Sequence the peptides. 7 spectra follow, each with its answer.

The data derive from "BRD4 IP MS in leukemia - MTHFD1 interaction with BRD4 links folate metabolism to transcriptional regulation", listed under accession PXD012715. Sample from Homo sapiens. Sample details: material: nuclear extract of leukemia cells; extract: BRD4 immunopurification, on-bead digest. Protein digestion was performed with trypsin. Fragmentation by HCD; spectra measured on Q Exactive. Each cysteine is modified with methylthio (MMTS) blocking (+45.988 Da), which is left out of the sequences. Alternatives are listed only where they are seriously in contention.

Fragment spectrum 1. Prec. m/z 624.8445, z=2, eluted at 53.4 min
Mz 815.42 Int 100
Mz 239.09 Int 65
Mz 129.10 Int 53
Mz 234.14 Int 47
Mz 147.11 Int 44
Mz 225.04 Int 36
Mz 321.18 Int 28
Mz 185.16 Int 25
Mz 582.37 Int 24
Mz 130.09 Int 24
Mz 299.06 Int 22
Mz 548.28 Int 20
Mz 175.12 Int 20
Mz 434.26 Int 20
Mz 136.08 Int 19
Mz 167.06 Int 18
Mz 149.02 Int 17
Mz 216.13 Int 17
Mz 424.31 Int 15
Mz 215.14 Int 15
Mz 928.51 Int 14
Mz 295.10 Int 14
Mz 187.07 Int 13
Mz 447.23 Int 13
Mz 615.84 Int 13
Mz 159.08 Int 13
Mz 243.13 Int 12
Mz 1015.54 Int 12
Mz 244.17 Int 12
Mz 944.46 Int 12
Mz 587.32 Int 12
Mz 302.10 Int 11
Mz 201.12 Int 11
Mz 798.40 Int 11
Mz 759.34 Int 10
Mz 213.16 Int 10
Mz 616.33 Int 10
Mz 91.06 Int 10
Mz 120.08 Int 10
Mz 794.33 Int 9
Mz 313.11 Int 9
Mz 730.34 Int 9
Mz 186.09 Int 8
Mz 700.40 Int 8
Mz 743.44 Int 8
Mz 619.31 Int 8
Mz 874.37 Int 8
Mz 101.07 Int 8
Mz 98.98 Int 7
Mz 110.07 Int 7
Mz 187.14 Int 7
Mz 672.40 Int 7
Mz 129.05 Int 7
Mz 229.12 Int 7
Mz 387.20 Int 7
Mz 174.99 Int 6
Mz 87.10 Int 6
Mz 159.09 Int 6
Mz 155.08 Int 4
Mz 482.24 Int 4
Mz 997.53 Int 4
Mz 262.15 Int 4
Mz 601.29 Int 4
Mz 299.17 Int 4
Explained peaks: 147.11 (y1 +K), 234.14 (y2 +S), 321.18 (y3 +S), 434.26 (y4 +I), 387.20 (b3 +RTE), 587.32 (b5 +LS), 700.40 (b6 +I), 815.42 (b7 +D), 928.51 (b8 +I), 1015.54 (b9 +S), 129.10 (y1-H2O), 130.09 (y1-NH3), 216.13 (y2-H2O), 798.40 (b7-NH3), 997.53 (b9-H2O), 672.40 (a6), 615.84 (p-H2O^2+), 616.33 (p-NH3^2+)
Peptide: RTELSIDISSK [99%]
Calculated mass: 1247.6721 Da
Precursor mass error: +1.9 ppm

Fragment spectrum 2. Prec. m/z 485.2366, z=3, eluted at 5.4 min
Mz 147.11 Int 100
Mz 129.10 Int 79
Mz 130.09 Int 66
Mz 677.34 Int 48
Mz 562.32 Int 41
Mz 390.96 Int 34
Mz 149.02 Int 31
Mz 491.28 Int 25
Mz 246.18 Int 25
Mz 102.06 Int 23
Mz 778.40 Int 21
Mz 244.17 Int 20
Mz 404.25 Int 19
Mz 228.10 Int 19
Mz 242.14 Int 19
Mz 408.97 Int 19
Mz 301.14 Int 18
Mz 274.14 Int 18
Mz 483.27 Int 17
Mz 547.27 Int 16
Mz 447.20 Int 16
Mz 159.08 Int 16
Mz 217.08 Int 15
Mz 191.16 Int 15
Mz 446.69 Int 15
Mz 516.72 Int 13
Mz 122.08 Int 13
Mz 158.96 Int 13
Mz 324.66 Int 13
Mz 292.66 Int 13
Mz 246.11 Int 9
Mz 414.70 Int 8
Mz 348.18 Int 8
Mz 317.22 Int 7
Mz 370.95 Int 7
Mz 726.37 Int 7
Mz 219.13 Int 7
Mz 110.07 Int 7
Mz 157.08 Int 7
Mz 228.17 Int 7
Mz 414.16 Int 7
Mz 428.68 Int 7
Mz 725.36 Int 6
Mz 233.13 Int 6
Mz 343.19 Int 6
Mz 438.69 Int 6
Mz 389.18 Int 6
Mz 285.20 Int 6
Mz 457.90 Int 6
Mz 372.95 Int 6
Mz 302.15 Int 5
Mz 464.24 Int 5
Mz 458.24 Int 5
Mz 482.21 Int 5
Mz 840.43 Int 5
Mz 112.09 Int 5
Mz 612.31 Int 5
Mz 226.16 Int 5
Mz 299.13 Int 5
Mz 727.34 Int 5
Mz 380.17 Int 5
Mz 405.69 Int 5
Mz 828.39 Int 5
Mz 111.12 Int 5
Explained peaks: 147.11 (y1 +K), 246.18 (y2 +V), 317.22 (y3 +A), 404.25 (y4 +S), 491.28 (y5 +S), 562.32 (y6 +A), 677.34 (y7 +D), 778.40 (y8 +T), 285.20 (b2 +RK), 547.27 (b4 +M[+15.9949]D), 274.14 (b4^2+), 389.18 (b6^2+ +ET), 446.69 (b7^2+ +D), 482.21 (b8^2+ +A), 129.10 (y1-H2O), 130.09 (y1-NH3), 228.17 (y2-H2O), 483.27 (b4-CH4SO), 612.31 (b5-CH4SO), 380.17 (b6-H2O^2+), 828.39 (b7-CH4SO), 516.72 (b9-H2O^2+), 159.08 (int(AS)), 217.08 (int(TD)), 228.10 (int(ASS-H2O)), 246.11 (int(ASS)), 102.06 (imm. E), 112.09 (imm. R-NH3), 447.20 (b7^2+ isotope)
Peptide: RKM[+15.9949]DETDASSAVK [99%]
Calculated mass: 1452.6879 Da
Precursor mass error: +0.1 ppm

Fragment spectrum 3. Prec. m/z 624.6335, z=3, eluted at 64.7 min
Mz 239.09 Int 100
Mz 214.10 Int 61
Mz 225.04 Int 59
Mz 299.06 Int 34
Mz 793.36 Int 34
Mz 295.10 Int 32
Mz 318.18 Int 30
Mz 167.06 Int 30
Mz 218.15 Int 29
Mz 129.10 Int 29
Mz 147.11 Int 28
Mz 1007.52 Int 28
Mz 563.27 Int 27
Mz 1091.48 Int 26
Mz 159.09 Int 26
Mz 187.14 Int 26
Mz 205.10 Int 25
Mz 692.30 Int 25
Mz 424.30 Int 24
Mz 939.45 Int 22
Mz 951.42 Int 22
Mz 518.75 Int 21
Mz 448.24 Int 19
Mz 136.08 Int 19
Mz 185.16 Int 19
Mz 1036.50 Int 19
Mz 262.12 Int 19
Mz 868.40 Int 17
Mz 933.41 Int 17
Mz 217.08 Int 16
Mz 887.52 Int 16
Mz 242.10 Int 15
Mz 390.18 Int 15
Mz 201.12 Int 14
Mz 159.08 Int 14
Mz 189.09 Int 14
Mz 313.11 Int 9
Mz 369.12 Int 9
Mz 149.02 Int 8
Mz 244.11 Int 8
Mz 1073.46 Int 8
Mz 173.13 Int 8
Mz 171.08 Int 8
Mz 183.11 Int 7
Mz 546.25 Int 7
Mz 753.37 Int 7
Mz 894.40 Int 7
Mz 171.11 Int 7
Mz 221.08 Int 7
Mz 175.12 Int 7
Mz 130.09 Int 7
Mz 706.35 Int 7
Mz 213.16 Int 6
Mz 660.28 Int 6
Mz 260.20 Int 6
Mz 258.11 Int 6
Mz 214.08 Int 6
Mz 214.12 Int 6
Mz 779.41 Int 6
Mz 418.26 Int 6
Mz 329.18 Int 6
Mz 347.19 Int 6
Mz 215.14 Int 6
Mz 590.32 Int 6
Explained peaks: 147.11 (y1 +K), 218.15 (y2 +A), 347.19 (y3 +E), 448.24 (y4 +T), 563.27 (y5 +D), 692.30 (y6 +E), 793.36 (y7 +T), 894.40 (y8 +T), 951.42 (y9 +G), 205.10 (b2 +FG), 318.18 (b3 +I), 129.10 (y1-H2O), 130.09 (y1-NH3), 201.12 (y2-NH3), 329.18 (y3-H2O), 933.41 (y9-H2O), 1091.48 (y11-H2O)
Peptide: FGIVTSSAGTGTTEDTEAK [99%]
Calculated mass: 1870.8796 Da
Precursor mass error: -0.5 ppm

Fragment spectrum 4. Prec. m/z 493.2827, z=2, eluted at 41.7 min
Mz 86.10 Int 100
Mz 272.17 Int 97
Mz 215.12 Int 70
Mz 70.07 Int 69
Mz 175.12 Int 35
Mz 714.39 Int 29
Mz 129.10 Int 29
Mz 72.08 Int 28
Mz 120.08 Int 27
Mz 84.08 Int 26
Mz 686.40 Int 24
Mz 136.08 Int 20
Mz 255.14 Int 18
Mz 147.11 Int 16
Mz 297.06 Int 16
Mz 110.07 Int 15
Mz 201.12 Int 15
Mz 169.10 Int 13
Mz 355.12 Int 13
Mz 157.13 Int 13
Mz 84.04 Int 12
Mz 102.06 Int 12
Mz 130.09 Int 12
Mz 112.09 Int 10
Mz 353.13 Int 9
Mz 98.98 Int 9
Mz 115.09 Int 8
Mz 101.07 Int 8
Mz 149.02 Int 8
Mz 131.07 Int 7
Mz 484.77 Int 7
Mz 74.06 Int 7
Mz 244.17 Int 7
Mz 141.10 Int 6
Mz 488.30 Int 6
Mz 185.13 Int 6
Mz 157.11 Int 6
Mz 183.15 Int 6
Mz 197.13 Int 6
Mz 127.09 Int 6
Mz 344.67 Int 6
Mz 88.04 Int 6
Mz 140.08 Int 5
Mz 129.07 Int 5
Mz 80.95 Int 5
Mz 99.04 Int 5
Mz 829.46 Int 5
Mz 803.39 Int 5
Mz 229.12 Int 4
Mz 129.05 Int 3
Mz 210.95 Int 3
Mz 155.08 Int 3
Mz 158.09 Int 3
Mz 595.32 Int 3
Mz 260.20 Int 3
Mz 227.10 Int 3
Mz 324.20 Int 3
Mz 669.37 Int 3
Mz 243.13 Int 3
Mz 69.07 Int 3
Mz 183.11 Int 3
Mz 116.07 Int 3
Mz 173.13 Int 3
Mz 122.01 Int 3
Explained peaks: 175.12 (y1 +R), 272.17 (y2 +P), 829.46 (y7), 488.30 (b4), 714.39 (b6 +PE), 157.11 (y1-H2O), 158.09 (y1-NH3), 255.14 (y2-NH3), 324.20 (b3-NH3), 686.40 (a6), 484.77 (p-NH3^2+), 157.13 (int(AL-CO)), 185.13 (int(AL)), 227.10 (int(PE)), 70.07 (imm. P), 84.04 (imm. E-H2O), 86.10 (imm. L/I), 102.06 (imm. E), 112.09 (imm. R-NH3), 120.08 (imm. F)
Peptide: RALFPEPR [99%]
Calculated mass: 984.5505 Da
Precursor mass error: +0.4 ppm

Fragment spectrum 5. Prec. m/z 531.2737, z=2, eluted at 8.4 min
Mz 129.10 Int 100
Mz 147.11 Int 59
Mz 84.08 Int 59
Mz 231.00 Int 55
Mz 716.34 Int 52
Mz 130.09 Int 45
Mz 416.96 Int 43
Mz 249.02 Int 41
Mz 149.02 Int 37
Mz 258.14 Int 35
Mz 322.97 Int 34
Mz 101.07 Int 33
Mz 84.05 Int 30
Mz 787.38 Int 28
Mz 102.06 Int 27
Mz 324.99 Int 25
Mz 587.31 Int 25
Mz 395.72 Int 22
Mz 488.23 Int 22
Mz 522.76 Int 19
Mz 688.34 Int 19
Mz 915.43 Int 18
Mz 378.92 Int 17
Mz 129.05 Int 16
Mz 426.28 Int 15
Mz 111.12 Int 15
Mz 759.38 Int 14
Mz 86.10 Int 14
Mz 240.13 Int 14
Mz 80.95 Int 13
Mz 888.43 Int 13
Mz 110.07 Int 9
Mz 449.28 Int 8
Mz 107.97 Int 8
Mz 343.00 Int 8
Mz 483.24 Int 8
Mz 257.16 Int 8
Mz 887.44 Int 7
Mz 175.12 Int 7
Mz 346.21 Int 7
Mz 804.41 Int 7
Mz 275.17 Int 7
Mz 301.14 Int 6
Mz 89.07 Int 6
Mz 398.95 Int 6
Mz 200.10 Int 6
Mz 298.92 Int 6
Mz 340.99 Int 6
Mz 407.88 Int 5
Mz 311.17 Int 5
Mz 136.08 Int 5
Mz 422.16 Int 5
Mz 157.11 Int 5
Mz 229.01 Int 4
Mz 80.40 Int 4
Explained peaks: 147.11 (y1 +K), 275.17 (y2 +Q), 346.21 (y3 +A), 488.23 (b4), 716.34 (b6 +VE), 787.38 (b7 +A), 915.43 (b8 +Q), 129.10 (y1-H2O), 130.09 (y1-NH3), 257.16 (y2-H2O), 258.14 (y2-NH3), 759.38 (a7), 887.44 (a8), 522.76 (p-NH3^2+), 84.05 (imm. E-H2O), 84.08 (imm. K-NH3), 101.07 (imm. Q), 102.06 (imm. E)
Peptide: RMAEVEAQK [99%]
Calculated mass: 1060.5335 Da
Precursor mass error: -0.6 ppm

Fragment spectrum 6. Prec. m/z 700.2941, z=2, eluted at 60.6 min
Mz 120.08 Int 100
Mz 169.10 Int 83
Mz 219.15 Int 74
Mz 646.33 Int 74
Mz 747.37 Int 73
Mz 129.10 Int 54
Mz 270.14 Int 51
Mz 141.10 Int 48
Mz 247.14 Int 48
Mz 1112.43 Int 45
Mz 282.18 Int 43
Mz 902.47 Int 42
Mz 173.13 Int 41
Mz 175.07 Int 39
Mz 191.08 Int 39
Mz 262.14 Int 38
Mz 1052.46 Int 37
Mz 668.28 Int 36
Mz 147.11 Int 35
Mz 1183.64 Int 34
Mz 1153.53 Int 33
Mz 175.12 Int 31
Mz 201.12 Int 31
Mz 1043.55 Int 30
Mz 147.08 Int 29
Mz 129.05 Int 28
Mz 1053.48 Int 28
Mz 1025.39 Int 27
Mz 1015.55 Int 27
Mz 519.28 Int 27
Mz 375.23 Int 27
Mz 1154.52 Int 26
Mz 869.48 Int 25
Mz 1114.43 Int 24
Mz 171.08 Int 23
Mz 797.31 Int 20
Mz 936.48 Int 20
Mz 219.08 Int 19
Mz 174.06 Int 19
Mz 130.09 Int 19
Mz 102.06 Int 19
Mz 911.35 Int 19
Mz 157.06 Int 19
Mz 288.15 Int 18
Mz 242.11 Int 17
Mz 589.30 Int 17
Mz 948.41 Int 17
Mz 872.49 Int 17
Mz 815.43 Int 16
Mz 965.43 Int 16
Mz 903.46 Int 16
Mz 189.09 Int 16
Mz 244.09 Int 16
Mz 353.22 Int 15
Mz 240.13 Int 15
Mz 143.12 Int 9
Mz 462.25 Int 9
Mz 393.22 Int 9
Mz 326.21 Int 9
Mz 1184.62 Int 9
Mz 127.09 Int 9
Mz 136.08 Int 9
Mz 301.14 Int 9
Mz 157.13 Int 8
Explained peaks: 147.11 (y1 +K), 262.14 (y2 +D), 375.23 (y3 +L), 462.25 (y4 +S), 519.28 (y5 +G), 668.28 (y6 +C), 797.31 (y7 +E), 911.35 (y8 +N), 1025.39 (y9 +N), 1112.43 (y10 +S), 175.07 (b2 +SS), 288.15 (b3 +L), 129.10 (y1-H2O), 130.09 (y1-NH3), 157.06 (b2-H2O), 270.14 (b3-H2O), 147.08 (a2), 102.06 (imm. E)
Peptide: SSLSNNECGSLDK [99%]
Calculated mass: 1398.5755 Da
Precursor mass error: -1.3 ppm

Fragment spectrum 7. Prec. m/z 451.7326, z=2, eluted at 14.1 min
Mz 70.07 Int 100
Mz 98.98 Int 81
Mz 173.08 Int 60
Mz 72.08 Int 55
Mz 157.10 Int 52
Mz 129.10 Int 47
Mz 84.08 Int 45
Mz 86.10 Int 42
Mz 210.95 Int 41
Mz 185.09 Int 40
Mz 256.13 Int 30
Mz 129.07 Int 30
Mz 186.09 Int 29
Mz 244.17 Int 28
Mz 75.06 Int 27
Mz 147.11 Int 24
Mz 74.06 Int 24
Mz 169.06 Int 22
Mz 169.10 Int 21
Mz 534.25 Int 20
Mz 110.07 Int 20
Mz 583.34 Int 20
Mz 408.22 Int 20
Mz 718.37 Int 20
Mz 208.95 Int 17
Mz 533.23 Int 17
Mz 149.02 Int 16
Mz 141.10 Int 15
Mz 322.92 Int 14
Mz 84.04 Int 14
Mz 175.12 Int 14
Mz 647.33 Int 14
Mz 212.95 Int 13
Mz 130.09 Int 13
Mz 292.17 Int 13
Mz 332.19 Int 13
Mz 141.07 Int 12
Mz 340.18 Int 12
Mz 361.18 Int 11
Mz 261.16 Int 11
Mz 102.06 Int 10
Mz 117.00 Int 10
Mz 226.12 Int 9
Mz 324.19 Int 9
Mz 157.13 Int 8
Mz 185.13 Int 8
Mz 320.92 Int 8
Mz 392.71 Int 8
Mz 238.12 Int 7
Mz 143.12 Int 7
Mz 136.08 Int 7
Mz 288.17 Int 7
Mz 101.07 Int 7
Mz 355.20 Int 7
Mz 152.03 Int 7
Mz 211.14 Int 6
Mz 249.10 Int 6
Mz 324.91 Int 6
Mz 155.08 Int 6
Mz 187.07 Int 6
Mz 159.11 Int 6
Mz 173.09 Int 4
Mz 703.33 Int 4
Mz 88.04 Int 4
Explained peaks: 147.11 (y1 +K), 261.16 (y2 +N), 332.19 (y3 +A), 534.25 (y5 +SD), 647.33 (y6 +L), 718.37 (y7 +A), 408.22 (y8^2+ +P), 185.09 (b2 +SP), 256.13 (b3 +A), 129.10 (y1-H2O), 130.09 (y1-NH3), 238.12 (b3-H2O), 157.10 (a2), 70.07 (imm. P), 84.08 (imm. K-NH3), 86.10 (imm. L/I), 88.04 (imm. D)
Peptide: SPALSDANK [99%]
Calculated mass: 901.4505 Da
Precursor mass error: +0.2 ppm